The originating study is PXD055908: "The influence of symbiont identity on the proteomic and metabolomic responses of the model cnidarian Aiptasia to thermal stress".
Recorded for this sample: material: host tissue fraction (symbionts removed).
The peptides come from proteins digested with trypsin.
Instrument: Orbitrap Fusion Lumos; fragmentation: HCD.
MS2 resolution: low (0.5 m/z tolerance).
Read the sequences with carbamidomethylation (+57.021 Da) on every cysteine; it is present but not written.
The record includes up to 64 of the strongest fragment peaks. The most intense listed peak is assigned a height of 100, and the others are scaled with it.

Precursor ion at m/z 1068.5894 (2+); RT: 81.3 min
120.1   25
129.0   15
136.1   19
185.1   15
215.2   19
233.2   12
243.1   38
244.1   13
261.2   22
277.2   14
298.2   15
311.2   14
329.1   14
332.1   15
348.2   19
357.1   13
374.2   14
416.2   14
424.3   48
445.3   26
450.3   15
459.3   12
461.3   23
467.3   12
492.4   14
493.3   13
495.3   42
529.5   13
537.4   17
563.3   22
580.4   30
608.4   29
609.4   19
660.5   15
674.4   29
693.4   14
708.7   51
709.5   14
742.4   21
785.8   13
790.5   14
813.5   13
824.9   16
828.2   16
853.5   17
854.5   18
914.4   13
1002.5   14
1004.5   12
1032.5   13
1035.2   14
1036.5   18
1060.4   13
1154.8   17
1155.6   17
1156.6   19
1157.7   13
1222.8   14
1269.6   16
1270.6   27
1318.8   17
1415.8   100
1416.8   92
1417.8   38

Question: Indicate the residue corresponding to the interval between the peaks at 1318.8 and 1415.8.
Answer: The step is 97.0; proline (P) has residue mass 97.1 and matches it.

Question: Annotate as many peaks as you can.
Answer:
- 120.1: immonium F
- 136.1: immonium Y
- 233.2: a2
- 243.1: b2-H2O
- 261.2: b2
- 374.2: y3
- 424.3: b3
- 537.4: b4
- 580.4: a5
- 608.4: b5
- 674.4: y6
- 693.4: a6
- 708.7: y13(2+)
- 790.5: a7
- 1002.5: b9
- 1318.8: y12
- 1415.8: y13
- 1416.8: y13 13C

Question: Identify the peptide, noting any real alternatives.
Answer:
1) LFYLALPPSVFVDATQNIK: 99%

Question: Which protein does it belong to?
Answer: glucose-6-phosphate dehydrogenase (NADP(+)) (A0A913XSL9), residues 149 to 167.

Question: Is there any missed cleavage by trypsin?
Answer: There are none.